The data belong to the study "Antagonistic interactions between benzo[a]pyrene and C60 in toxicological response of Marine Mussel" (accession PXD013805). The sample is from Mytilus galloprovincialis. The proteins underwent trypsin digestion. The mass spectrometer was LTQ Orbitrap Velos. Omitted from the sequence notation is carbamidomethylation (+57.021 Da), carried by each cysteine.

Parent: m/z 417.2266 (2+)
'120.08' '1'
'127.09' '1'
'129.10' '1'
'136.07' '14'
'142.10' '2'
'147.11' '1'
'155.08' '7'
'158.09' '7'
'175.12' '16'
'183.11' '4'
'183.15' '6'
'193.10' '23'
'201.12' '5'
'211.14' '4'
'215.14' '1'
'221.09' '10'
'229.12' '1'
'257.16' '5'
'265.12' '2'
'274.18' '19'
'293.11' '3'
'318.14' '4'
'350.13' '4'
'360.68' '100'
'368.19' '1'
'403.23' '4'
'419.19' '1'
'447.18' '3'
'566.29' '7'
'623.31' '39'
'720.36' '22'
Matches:
1) LPGYEVR (0.99)
Cleavages seen: 6 of 6
Measured neutral mass: 832.439 Da
Residues whose order the peaks leave open: none
Fragment annotation: 127.09: internal PG-CO | 136.07: imm. Y | 155.08: internal PG | 158.09: y1-NH3 | 175.12: y1 | 183.15: a2 | 193.10: internal GY-CO | 201.12: internal EV-CO | 211.14: b2 | 221.09: internal GY | 229.12: internal EV | 257.16: y2-NH3 | 265.12: internal YE-CO | 274.18: y2 | 293.11: internal YE | 318.14: internal PGY | 350.13: internal GYE | 360.68: y6^2+ | 403.23: y3 | 447.18: internal PGYE | 566.29: y4 | 623.31: y5 | 720.36: y6